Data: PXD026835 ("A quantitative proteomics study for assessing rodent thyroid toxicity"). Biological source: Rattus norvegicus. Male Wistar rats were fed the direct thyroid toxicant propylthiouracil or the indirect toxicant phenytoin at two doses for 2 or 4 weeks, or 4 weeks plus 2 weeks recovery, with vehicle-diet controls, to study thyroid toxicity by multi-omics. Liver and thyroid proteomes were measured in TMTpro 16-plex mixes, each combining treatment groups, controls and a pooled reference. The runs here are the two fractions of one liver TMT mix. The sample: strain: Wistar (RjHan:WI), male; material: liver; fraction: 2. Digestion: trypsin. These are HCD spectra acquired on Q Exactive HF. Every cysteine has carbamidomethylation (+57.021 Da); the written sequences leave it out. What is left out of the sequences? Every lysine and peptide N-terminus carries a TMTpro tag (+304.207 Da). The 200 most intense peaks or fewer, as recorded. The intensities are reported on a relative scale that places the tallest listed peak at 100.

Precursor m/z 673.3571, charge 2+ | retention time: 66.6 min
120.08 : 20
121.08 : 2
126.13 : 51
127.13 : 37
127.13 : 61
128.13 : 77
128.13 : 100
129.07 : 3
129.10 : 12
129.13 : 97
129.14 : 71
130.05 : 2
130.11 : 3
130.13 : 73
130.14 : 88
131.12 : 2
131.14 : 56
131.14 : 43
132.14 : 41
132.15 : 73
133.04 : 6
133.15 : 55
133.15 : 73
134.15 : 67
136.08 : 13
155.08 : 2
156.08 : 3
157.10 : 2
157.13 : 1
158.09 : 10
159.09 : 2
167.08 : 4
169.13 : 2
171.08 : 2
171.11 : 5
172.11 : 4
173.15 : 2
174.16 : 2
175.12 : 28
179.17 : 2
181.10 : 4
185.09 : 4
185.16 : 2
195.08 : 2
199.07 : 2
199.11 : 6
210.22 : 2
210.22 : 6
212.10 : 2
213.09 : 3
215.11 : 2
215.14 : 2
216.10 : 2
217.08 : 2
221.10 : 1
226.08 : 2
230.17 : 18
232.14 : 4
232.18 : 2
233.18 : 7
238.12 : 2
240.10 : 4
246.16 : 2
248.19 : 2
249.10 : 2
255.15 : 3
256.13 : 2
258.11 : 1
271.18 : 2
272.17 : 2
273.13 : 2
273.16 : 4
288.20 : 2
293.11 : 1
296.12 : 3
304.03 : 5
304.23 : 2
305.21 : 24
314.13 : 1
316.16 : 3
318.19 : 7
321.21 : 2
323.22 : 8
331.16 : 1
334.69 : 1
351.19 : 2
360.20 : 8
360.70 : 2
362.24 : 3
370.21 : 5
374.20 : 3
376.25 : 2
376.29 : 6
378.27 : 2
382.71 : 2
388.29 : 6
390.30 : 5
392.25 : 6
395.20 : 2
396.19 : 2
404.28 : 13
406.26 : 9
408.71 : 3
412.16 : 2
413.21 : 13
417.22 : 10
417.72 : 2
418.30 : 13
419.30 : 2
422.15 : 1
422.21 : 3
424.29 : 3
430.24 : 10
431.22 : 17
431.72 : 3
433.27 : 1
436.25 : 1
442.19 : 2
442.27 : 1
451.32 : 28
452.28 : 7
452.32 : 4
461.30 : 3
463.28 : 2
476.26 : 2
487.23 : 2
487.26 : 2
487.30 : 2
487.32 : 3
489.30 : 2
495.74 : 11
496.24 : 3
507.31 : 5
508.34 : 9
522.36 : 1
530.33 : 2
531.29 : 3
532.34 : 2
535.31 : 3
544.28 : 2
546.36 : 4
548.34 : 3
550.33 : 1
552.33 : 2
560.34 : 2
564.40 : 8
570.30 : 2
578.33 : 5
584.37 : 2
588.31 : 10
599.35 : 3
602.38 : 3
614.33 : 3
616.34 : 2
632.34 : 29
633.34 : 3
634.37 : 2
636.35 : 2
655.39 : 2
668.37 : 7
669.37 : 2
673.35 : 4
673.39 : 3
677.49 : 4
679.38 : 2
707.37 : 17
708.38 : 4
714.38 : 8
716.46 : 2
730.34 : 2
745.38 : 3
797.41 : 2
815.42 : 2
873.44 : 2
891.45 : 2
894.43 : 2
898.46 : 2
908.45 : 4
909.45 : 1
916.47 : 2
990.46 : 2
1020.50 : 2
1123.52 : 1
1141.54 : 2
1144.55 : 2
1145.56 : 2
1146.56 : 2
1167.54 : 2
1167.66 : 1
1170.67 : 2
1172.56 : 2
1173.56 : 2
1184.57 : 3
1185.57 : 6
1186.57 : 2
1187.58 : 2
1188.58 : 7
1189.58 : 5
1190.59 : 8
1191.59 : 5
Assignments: 175.12 y(1) +R, 232.14 y(2) +G, 430.24 y(4) +PT, 531.29 y(5) +T, 632.34 y(6) +T, 894.43 y(8) +FD, 452.28 b(1) +F, 599.35 b(2) +F, 714.38 b(3) +D, 815.42 b(4) +T, 916.47 b(5) +T, 158.09 y(1)-17, 215.11 y(2)-17, 316.16 y(3)-17, 413.21 y(4)-17, 614.33 y(6)-18, 730.34 y(7)-17, 797.41 b(4)-18, 898.46 b(5)-18, 424.29 a(1), 673.35 precursor^2, 238.12 internal PTG-18, 256.13 internal PTG, 120.08 imm. F, 305.21 cleaved tag, 126.13 reporter, 127.13 reporter, 127.13 reporter, 128.13 reporter, 128.13 reporter, 129.13 reporter, 129.14 reporter, 130.13 reporter, 130.14 reporter, 131.14 reporter, 131.14 reporter, 132.14 reporter, 132.15 reporter, 133.15 reporter, 133.15 reporter, 134.15 reporter, 121.08 imm. F M+1, 633.34 y(6) M+1
Peptide: FFDTTPTGR (prob. 99%)
Calculated monoisotopic mass: 1344.6999 Da | Explained intensity: 68% | Bond coverage: 7 of 8 | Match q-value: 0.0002 | Measured neutral mass: 1344.700 Da | Residues whose order the peaks leave open: P6-T7